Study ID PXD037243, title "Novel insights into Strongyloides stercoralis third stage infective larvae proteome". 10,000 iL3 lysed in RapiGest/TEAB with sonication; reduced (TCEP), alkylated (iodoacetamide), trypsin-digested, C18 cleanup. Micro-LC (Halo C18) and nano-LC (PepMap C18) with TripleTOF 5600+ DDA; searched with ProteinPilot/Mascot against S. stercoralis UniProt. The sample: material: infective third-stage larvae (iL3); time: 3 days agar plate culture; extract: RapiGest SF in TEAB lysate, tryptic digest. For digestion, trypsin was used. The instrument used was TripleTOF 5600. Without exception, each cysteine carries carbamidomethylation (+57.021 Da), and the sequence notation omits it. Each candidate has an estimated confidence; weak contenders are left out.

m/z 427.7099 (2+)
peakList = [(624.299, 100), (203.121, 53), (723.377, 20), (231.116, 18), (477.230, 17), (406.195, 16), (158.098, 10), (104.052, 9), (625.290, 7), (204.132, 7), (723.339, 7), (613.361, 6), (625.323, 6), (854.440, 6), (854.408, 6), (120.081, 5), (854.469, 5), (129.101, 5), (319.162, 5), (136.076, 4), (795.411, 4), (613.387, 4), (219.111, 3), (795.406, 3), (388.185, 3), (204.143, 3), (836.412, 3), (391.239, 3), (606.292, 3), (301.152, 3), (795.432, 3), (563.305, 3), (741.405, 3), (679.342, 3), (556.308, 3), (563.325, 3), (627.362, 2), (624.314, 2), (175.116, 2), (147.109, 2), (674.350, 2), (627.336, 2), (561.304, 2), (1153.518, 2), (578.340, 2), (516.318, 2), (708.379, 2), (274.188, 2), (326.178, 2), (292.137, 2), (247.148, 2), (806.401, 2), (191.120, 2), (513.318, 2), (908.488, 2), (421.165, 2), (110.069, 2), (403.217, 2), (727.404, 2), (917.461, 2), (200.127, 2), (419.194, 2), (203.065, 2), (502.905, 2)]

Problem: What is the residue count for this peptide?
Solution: Its length is 8 residues.

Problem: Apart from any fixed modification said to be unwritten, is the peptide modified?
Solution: No, nothing to report.

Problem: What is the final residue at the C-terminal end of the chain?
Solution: Residue: lysine (K).

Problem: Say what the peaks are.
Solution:
| m/z | ion |
|---|---|
| 624.30 | y6 |
| 203.12 | a2 |
| 231.12 | b2 |
| 477.23 | y5 |
| 406.20 | y4 |
| 104.05 | Imm-M |
| 204.13 | y2 |
| 854.41 | prec |
| 120.08 | Imm-F |
| 129.10 | y1-H2O |
| 319.16 | y3 |
| 219.11 | internal-FA |
| 388.19 | y4-H2O |
| 606.29 | y6-H2O |
| 301.15 | y3-H2O |
| 191.12 | internal-FA-CO |
| 419.19 | prec-NH3++ |
| 203.07 | internal-SD |

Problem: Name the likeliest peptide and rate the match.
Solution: MVFASDGK
Conf.: 0.99
Other contenders: -

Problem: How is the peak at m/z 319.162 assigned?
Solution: m/z: 319.162 | Ion: y3 | Description: the last 3 residues (DGK), charge 1+

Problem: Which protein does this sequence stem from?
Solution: CBF1-interacting co-repressor CIR N-terminal domain-containing protein (A0AAF5DEA6), residues 234 to 241 (shared; other genes: 1).